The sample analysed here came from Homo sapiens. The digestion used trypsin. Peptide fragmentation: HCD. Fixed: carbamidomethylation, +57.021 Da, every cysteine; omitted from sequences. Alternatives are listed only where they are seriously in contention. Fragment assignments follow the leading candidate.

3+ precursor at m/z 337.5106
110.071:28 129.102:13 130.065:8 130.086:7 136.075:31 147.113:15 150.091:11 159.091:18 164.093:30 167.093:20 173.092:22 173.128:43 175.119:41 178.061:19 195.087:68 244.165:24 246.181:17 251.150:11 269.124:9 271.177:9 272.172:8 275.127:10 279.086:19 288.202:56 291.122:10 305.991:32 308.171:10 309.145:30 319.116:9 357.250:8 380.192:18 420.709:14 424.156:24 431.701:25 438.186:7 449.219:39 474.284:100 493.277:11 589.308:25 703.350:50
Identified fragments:
  175.12 y1 +R
  288.20 y2 +L
  474.28 y3 +W
  589.31 y4 +N[+0.9840]
  703.35 y5 +N
  420.71 y6(2+) +H
  449.22 y7(2+) +G
  308.17 b3 +LGH
  269.12 b5(2+) +NN[+0.9840]
  271.18 y2-NH3
  167.09 int. GH-CO
  195.09 int. GH
  424.16 int. GHNN[+0.9840]
  110.07 imm H
  159.09 imm W
Likeliest peptide: LGHNN[+0.9840]WLR - 95%
PTMs: deamidation on N5
Chemical formula: C45H67N15O12
Monoisotopic mass: 1009.5094 Da
Mass error: +0.6 ppm